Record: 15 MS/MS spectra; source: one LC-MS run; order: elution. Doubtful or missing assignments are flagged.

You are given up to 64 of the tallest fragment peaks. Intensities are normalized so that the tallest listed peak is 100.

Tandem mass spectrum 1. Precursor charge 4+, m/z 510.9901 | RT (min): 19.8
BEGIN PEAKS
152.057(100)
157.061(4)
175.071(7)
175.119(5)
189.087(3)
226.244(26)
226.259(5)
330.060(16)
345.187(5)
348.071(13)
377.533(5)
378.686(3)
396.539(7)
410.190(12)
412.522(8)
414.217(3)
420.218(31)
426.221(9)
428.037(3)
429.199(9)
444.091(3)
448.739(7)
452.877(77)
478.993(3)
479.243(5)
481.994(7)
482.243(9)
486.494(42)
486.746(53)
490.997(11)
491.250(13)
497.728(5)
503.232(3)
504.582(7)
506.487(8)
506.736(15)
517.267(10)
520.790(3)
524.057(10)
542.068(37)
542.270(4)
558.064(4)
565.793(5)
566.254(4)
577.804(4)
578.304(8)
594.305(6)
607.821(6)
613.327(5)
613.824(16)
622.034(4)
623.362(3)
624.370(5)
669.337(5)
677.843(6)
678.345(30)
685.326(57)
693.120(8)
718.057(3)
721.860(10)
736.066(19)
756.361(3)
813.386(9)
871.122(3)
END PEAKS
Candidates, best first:
1. STRPQDAGPHARPPSS(+79.97)SGR (low, 45%)
2. STRPQDAGPHARPPSSS(+79.97)GR (very low, 35%)
3. STRPQDAGPHARPPS(+79.97)SSGR (very low, 20%)
Assignments, taking the likeliest candidate:
ion	m/z
y1	175.119
b2	189.087
b3	345.187
b7^2+	378.686
y11^3+	410.190
y12^3+	429.199
y9-98^2+	448.739
y13^3+	452.877
prec-98^4+	486.494
prec-98^4+ 13C	486.746
y9^2+	497.728
prec-18^4+	506.487
prec-17^4+	506.736
y10-98^2+	517.267
y11-98^2+	565.793
y10^2+	566.254
y12-98^2+	594.305
y7-98	669.337
b6	685.326
b7	756.361
b8	813.386

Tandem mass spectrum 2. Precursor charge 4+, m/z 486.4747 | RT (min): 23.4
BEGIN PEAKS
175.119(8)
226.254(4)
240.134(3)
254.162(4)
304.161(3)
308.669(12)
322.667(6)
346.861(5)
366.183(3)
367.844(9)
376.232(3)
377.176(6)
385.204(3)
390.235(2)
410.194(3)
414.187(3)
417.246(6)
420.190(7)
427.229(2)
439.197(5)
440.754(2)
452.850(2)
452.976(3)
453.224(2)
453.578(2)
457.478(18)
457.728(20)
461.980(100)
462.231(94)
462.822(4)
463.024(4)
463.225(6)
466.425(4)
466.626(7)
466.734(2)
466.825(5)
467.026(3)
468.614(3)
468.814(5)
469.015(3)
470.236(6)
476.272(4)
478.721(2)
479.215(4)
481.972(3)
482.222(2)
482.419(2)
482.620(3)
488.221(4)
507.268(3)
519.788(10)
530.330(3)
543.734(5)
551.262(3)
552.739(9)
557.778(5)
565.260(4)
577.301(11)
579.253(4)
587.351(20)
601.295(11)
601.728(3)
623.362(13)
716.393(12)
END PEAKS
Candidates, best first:
1. RPPS(+79.97)SHSSSSHEGLLER (low, 50%)
2. RPPS(+79.97)SHSSSSHEGLIER (very low, 25%)
3. RPPSS(+79.97)HSSSSHEGLIER (very low, 25%)
Assignments, taking the likeliest candidate:
ion	m/z
y1	175.119
b2	254.162
y2	304.161
b6-98^2+	322.667
b7-98^2+	366.183
y3	417.246
y7^2+	427.229
b12^3+	452.850
prec-98^4+	461.980
y8-17^2+	462.231
prec-18^4+	481.972
prec-17^4+	482.222
b5-98	507.268
y4	530.330
y10^2+	557.778
b11-98^2+	565.260
y5	587.351
y11^2+	601.295
y6	716.393

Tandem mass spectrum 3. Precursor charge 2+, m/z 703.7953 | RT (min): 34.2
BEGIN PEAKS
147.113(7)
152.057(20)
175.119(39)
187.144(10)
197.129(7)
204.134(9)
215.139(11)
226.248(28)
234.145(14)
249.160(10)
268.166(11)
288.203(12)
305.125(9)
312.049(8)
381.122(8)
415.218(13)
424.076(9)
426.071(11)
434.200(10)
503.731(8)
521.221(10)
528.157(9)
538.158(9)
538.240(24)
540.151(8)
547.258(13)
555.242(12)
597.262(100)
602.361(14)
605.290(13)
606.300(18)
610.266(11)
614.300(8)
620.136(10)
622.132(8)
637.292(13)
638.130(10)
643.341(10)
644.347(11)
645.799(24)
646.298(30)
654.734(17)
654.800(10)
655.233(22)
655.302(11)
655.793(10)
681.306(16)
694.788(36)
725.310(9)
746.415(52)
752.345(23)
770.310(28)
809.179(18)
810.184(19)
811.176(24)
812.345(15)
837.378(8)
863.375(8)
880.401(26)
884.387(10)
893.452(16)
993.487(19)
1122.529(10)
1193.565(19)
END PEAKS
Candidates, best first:
1. QSS(+79.97)MM(+15.99)GSSQVIR (low, 60%)
2. QS(+79.97)SMM(+15.99)GSSQVIR (very low, 35%)
Assignments, taking the likeliest candidate:
ion	m/z
y1	175.119
y2	288.203
y10-98^2+	547.258
y5	602.361
prec-98^2+	654.800
prec-98^2+ 13C	655.302
prec-18^2+	694.788
y7	746.415
y8	893.452
Probably co-isolated: ITAELQAASSSDSK, 2+, precursor 704.35. Ions: y1 147.113, b2 215.139, y2 234.145, b4 415.218, y6 610.266, y7 681.306, y8 752.345, y9 880.401, y10 993.487, y11 1122.529, y12 1193.565

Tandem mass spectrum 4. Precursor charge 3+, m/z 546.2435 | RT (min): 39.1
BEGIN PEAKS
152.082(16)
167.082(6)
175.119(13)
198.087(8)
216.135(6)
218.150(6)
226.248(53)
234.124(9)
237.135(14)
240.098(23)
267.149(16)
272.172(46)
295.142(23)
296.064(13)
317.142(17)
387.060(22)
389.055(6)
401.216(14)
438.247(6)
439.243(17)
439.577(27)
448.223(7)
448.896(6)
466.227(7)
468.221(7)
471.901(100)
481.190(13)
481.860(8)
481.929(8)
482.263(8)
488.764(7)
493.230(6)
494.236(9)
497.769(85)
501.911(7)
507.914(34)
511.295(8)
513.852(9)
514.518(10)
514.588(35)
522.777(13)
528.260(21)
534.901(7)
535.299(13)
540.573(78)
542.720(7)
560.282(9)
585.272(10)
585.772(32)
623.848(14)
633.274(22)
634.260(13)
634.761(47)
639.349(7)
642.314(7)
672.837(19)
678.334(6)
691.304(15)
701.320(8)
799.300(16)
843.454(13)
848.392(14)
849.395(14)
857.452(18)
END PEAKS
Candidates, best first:
1. QQLPSHGSSS(+79.97)FPER (low, 40%)
2. QQLPSHGSS(+79.97)SFPER (very low, 35%)
3. QQLPSHGS(+79.97)SSFPER (very low, 15%)
Assignments, taking the likeliest candidate:
ion	m/z
y1	175.119
b2-17	240.098
y3	401.216
y9-98^2+	493.230
prec-17^3+	540.573
y11-98^2+	585.272
y11^2+	634.260
y8-98	848.392
y8-98 13C	849.395

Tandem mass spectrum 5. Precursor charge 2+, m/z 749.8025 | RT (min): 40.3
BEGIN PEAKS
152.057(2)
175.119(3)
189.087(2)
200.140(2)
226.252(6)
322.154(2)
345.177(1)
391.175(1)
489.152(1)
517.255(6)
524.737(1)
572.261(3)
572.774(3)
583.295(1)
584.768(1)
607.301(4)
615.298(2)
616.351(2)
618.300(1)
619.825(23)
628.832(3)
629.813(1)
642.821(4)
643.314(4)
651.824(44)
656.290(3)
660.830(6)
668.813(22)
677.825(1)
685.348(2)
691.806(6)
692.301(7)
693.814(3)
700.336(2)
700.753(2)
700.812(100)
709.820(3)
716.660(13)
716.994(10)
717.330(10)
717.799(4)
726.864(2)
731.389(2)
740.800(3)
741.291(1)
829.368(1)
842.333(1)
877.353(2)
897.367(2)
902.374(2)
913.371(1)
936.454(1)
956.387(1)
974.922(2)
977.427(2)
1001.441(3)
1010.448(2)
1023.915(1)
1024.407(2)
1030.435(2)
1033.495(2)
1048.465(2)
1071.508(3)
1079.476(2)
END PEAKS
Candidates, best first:
1. T(+79.97)MRNSLNIS(+79.97)M(+15.99)R (low, 55%)
2. TMRNS(+79.97)LNIS(+79.97)M(+15.99)R (low, 45%)
Assignments, taking the likeliest candidate:
ion	m/z
y1	175.119
y2	322.154
y3-98	391.175
y3	489.152
b5-98	572.261
y9-18^2+	584.768
y5-98	618.300
b6-98	685.348
prec-98^2+	700.812
prec-64^2+	717.799
y6-98	731.389
prec-18^2+	740.800
prec-17^2+	741.291
y6	829.368
b7	897.367
b8	1010.448
y8	1030.435
b9-98	1079.476

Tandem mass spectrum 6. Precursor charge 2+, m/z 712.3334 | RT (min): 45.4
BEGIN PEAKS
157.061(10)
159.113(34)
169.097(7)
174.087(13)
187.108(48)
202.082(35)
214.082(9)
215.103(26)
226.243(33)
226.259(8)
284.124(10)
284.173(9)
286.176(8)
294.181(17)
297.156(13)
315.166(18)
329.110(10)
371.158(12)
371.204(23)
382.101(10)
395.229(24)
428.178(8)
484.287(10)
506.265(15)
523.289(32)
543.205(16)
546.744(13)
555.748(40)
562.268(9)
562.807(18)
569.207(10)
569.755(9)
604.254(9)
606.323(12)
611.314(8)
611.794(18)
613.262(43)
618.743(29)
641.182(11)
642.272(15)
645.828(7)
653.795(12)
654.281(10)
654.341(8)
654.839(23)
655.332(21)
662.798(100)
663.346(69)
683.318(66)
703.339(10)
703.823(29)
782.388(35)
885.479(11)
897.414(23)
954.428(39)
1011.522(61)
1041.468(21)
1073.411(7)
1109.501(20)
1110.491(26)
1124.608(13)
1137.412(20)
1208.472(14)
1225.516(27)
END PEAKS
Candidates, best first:
1. NSLGS(+79.97)SNSLLSHK (fairly high, 90%)
2. NSLGSS(+79.97)NSLLSHK (very low, 5%)
Cleavages seen: 6 of 12 | Order not shown by the fragments: N1-S2, G4-S5, S6-L9, H12-K13
Assignments, taking the likeliest candidate:
ion	m/z
a2	174.087
b2	202.082
y2	284.173
b3-18	297.156
b3	315.166
y3	371.204
y4	484.287
y10-98^2+	506.265
y10-17^2+	546.744
y11-98^2+	562.807
y12-98^2+	606.323
y11^2+	611.794
prec-98^2+	663.346
prec-17^2+	703.823
y8	885.479
y10-98	1011.522
y10	1109.501
y11-98	1124.608

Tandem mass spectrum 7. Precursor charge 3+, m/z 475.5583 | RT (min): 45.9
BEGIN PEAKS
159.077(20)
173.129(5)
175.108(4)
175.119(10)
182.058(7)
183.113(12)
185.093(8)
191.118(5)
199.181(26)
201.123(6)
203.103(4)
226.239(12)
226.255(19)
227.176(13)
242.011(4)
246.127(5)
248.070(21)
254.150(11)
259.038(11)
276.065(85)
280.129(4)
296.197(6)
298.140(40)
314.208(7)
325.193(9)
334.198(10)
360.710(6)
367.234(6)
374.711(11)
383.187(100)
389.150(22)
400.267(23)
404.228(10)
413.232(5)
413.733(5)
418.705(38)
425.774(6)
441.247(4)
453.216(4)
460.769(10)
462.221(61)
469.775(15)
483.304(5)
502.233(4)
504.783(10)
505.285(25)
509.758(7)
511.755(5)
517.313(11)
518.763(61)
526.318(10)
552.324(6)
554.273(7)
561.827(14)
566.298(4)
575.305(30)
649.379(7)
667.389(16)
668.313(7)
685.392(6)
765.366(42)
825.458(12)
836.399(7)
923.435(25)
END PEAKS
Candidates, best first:
1. DC(+57.02)LLSAPST(+79.97)PKR (fairly high, 95%)
2. DC(+57.02)LLSAPS(+79.97)TPKR (very low, 5%)
Cleavages seen: 8 of 11 | Order not shown by the fragments: D1-C2, S8-T9, P10-K11
Assignments, taking the likeliest candidate:
ion	m/z
int. SA	159.077
int. LS-28	173.129
y1	175.119
int. LS-18	183.113
int. PS	185.093
int. LL-28	199.181
int. LS	201.123
int. LL	227.176
a2	248.070
b2	276.065
int. LLS-18	296.197
int. LLS	314.208
y6-98^2+	334.198
y6^2+	383.187
b3	389.150
y3	400.267
y8-98^2+	413.232
y8-98^2+ 13C	413.733
y7^2+	418.705
y8-18^2+	453.216
y8^2+	462.221
y9-98^2+	469.775
y4-98	483.304
b4	502.233
y9-18^2+	509.758
y9^2+	518.763
y10-98^2+	526.318
y10-18^2+	566.298
y10^2+	575.305
y6-98	667.389
y5	668.313
y6	765.366
y8-98	825.458
y7	836.399
y8	923.435

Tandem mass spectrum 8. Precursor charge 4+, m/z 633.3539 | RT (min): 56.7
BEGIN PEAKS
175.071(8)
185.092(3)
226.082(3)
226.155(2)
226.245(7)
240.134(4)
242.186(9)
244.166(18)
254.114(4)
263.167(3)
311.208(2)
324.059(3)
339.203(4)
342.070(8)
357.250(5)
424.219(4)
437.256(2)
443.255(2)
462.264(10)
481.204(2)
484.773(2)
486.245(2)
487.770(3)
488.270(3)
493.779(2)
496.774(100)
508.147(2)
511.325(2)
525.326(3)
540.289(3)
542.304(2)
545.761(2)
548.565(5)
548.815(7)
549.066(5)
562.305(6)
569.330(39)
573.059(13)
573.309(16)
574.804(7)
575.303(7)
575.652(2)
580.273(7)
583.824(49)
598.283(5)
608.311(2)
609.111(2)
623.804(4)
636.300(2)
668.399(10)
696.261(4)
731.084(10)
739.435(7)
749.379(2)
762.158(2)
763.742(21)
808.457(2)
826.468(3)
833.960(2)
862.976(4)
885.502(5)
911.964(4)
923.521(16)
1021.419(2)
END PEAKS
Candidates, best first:
1. LKPAAVKPPEVDSVKPPAT(+79.97)PPRR (low, 60%)
2. something unlisted (low, 40%)
Assignments:
ion	m/z
b2	242.186
y4^2+	263.167
y8-98^2+	437.256
y8^2+	486.245
y4	525.326
y21^4+	573.059
y21^4+ 13C	573.309
y16^3+	608.311
y21^3+	763.742
y16-98^2+	862.976
y16^2+	911.964

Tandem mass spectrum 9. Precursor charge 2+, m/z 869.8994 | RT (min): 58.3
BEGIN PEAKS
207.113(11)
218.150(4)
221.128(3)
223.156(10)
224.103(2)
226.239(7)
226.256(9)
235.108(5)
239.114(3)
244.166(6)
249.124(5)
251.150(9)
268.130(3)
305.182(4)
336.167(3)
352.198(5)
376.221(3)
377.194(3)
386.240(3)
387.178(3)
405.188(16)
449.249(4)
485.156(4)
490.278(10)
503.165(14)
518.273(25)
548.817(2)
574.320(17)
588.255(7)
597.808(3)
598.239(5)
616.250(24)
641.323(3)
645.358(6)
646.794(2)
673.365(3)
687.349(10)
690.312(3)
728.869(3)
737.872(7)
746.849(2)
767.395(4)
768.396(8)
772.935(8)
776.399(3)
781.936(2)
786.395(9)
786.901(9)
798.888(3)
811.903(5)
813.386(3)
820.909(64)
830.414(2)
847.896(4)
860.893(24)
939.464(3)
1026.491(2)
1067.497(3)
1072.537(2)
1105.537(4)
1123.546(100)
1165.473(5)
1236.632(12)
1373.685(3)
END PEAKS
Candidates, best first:
1. S(+79.97)PTHIPSYMAPTASAK (high, 99%)
Cleavages seen: 13 of 15 | Order not shown by the fragments: P11-T12, A15-K16
Assignments:
ion	m/z
y2	218.150
int. HI-28	223.156
int. TH	239.114
int. HI	251.150
b3-98	268.130
y3	305.182
int. PTH	336.167
int. THI	352.198
y4	376.221
b4-98	405.188
int. PTHI	449.249
b4-18	485.156
b4	503.165
b5-98	518.273
y6	574.320
a5	588.255
b5-18	598.239
b5	616.250
y7	645.358
y13^2+	687.349
y14-18^2+	728.869
y14^2+	737.872
y8	776.399
y15^2+	786.395
y15^2+ 13C	786.901
prec-98^2+	820.909
prec-18^2+	860.893
y9	939.464
y10	1026.491
b10-98	1067.497
y11-18	1105.537
y11	1123.546
b10	1165.473
y12	1236.632
y13	1373.685

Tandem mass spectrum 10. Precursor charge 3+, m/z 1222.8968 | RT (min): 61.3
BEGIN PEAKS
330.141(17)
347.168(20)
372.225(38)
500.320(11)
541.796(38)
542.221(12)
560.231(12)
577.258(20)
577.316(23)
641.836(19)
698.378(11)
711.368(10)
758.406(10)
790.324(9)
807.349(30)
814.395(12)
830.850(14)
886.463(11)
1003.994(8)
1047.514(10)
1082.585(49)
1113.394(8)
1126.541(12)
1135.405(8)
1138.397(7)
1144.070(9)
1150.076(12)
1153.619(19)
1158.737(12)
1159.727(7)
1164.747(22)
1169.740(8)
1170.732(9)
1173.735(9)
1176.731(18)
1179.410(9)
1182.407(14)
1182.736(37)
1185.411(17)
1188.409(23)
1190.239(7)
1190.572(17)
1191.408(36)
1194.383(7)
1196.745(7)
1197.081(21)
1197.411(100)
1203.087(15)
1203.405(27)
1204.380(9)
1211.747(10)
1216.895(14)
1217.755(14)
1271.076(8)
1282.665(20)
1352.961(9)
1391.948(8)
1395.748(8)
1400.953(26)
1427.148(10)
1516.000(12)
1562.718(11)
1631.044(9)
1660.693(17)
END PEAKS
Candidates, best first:
1. EKVEAEQPSQPAQSQQQLPEGYS(+79.97)PIHSSEYSK (low, 45%)
2. EKVEAEQPSQPAQSQQQLPEGY(+79.97)SPIHSSEYSK (very low, 10%)
3. something unlisted (low, 45%)
Assignments, taking the likeliest candidate:
ion	m/z
b7	814.395
y14^2+	830.850
b18^2+	1003.994
y9	1047.514
b10	1126.541
prec-98^3+	1190.239
prec-98^3+ 13C	1190.572
prec-18^3+	1216.895
y22^2+	1271.076
y25^2+	1427.148
y14-98	1562.718
y14	1660.693

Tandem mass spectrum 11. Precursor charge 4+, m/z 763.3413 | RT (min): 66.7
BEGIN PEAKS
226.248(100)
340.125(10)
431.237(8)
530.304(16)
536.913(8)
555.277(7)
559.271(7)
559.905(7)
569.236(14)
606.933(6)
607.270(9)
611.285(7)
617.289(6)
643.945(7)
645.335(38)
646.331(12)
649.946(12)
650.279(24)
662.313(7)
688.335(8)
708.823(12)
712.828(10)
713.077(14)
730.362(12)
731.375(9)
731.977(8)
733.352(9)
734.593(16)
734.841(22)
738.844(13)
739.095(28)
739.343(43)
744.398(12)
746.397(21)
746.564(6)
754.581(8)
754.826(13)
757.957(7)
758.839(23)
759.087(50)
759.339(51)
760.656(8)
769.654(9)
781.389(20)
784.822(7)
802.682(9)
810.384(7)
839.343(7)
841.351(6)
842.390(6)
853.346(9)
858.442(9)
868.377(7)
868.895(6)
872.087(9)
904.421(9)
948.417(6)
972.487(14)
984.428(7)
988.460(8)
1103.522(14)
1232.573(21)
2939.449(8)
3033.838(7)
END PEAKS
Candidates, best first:
1. SDHS(+79.97)VVSRPSSSFDHIEMNNVDVQQR (low, 55%)
2. SDHSVVS(+79.97)RPSSSFDHIEMNNVDVQQR (very low, 10%)
3. S(+79.97)DHSVVSRPSSSFDHIEMNNVDVQQR (very low, 10%)
4. SDHSVVSRPSSS(+79.97)FDHIEMNNVDVQQR (very low, 10%)
5. something unlisted (very low, 15%)
Assignments, taking the likeliest candidate:
ion	m/z
b3	340.125
y3	431.237
y4	530.304
b15^3+	569.236
b16^3+	606.933
b16^3+ 13C	607.270
y15^3+	611.285
y5	645.335
b17^3+	649.946
b17^3+ 13C	650.279
y24^4+	712.828
y24^4+ 13C	713.077
y12-17^2+	733.352
prec-98^4+	738.844
prec-98^4+ 13C	739.095
prec-98^4+ 13C2	739.343
y6	744.398
prec-18^4+	758.839
prec-17^4+	759.087
prec-17^4+ 13C	759.339
b20^3+	769.654
b14^2+	784.822
b21^3+	802.682
b15^2+	853.346
y7	858.442
y23^3+	904.421
y8	972.487
y9	1103.522
y10	1232.573

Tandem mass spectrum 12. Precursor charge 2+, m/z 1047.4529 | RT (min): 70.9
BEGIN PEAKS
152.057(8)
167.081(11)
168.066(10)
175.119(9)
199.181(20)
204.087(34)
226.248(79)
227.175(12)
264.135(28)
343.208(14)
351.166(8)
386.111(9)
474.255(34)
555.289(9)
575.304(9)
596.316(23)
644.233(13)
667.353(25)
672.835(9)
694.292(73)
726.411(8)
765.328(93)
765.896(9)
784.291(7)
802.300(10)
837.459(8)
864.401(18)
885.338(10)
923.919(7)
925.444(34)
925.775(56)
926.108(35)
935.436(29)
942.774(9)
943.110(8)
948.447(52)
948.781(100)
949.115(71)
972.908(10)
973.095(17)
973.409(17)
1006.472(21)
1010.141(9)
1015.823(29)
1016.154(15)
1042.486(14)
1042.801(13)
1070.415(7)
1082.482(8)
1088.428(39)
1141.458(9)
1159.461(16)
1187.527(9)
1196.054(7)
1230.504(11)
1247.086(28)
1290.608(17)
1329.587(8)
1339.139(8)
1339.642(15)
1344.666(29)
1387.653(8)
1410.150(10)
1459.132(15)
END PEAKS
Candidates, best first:
1. (-17.03)-QWSGDSGTTNAAAVAPSS(+79.97)PAR (medium, 80%)
2. (-17.03)-QWSGDSGTTNAAAVAPS(+79.97)SPAR (very low, 10%)
Assignments, taking the likeliest candidate:
ion	m/z
y1	175.119
y3	343.208
y6-98	596.316
b6	644.233
y7-98	667.353
y6	694.292
y7	765.328
b8-18	784.291
b8	802.300
y9-98	837.459
y8	864.401
b9-18	885.338
y9	935.436
y10	1006.472
b11-18	1070.415
b11	1088.428
b12-18	1141.458
b12	1159.461
b13	1230.504

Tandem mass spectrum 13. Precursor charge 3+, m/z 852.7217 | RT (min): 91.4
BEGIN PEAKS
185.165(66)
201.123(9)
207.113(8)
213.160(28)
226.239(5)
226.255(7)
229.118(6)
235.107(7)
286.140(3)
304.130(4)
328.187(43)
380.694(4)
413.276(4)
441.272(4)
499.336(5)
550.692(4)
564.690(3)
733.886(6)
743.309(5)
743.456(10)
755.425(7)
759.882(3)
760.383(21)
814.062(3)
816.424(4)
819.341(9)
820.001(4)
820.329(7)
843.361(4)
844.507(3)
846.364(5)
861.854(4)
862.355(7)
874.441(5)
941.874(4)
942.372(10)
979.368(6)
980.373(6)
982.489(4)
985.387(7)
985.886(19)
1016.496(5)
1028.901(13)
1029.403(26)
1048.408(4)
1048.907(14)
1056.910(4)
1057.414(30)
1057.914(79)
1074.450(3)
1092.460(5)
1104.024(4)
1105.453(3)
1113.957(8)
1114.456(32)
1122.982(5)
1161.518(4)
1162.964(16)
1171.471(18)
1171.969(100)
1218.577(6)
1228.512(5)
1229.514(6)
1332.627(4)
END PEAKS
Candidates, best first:
1. FSSSSS(+79.97)FDLTNGGSEETPFPVKR (very low, 25%)
2. FSSSS(+79.97)SFDLTNGGSEETPFPVKR (very low, 25%)
3. FSS(+79.97)SSSFDLTNGGSEETPFPVKR (very low, 20%)
4. FSSS(+79.97)SSFDLTNGGSEETPFPVKR (very low, 15%)
5. something unlisted (very low, 15%)
Assignments, taking the likeliest candidate:
ion	m/z
a2	207.113
b2	235.107
b3-18	304.130
y4	499.336
y6	743.456
y14^2+	759.882
y15^2+	816.424
y7	844.507
y21^2+	1161.518

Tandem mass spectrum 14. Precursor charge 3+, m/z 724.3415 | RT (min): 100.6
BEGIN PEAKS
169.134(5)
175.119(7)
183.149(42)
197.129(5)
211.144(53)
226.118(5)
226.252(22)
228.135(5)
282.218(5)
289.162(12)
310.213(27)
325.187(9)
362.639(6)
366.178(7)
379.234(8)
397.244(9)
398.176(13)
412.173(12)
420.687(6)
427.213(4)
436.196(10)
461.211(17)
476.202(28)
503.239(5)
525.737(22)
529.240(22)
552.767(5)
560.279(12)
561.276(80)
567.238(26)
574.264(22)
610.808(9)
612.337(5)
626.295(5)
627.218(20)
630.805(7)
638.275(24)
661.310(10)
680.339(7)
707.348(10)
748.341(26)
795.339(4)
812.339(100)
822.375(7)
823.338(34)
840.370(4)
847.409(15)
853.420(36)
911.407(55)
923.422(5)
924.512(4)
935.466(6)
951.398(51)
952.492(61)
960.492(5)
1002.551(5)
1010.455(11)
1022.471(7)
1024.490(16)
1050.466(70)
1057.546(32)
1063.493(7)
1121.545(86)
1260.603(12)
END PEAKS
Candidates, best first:
1. YPQS(+79.97)APVQVPLVSSAMM(+15.99)NR (low, 60%)
2. PYQS(+79.97)APVQVPLVSSAMM(+15.99)NR (very low, 25%)
3. Y(+79.97)PQSAPVQVPLVSSAMM(+15.99)NR (very low, 5%)
Assignments, taking the likeliest candidate:
ion	m/z
int. PV-28	169.134
y1	175.119
int. PL-28	183.149
int. PV	197.129
int. PL	211.144
int. PQ	226.118
int. VQ	228.135
y2	289.162
int. VPL	310.213
int. PVQ	325.187
int. PLVS	397.244
y3	436.196
y4-64	503.239
b5-98	529.240
y10-17^2+	552.767
y10^2+	561.276
y4	567.238
y11^2+	610.808
b6-98	626.295
b5	627.218
y5	638.275
y6-64	661.310
y7-64	748.341
a7	795.339
y7	812.339
b7	823.338
y8-64	847.409
b8-98	853.420
y8	911.407
b8	951.398
b9-98	952.492
y9-64	960.492
a9	1022.471
y9	1024.490
b9	1050.466
y10-64	1057.546
y10	1121.545
b11	1260.603
Probably co-isolated: GILGYTEDDVVSTDFVGDNR, 3+, precursor 724.68. Ions: y4 461.211, y5 560.279, y6 707.348, y7 822.375, y8 923.422, y9 1010.455, b10 1063.493

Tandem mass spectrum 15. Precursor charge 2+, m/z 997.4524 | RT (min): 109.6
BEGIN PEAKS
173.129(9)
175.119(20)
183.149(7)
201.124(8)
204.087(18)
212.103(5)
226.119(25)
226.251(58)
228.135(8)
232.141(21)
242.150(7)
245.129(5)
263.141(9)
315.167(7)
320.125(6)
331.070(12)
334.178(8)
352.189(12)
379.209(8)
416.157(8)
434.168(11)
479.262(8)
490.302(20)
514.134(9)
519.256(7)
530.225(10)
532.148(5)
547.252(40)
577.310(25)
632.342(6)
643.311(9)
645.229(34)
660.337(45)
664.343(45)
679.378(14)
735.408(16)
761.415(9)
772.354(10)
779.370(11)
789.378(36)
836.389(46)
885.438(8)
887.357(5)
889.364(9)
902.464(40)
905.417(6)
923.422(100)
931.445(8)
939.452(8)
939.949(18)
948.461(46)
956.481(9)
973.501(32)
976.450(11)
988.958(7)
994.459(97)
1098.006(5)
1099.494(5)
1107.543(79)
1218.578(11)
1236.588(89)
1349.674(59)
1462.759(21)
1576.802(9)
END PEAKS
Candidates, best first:
1. S(+79.97)YSNLLELASGDSPTFGR (fairly high, 95%)
Cleavages seen: 15 of 17 | Order not shown by the fragments: S1-Y2, P14-T15
Assignments:
ion	m/z
y1	175.119
int. NL	228.135
y2	232.141
int. SNL	315.167
b3-98	320.125
b2	331.070
y3	379.209
b4-98	434.168
b4-18	514.134
b4	532.148
b5-98	547.252
y5	577.310
b5	645.229
b6-98	660.337
y6	664.343
y7	779.370
b7-98	789.378
y8	836.389
b7	887.357
b8-98	902.464
y9-18	905.417
y9	923.422
prec-98^2+	948.461
b9-98	973.501
y10-18	976.450
y10	994.459
y11	1107.543
y12-18	1218.578
y12	1236.588
y13	1349.674
y14	1462.759
y15	1576.802

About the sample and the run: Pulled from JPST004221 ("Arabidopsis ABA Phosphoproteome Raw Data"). Organism of origin: Arabidopsis thaliana. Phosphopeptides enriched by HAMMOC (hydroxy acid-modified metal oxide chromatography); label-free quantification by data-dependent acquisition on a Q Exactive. Recorded for this sample: strain: Col-0; genotype: wild type; material: shoot; treatment: abscisic acid (ABA); dose: 50 µM; time: 90 min; extract: phosphopeptide enrichment (HAMMOC). The proteins had been digested by trypsin. Fragmentation: HCD; instrument: Q Exactive.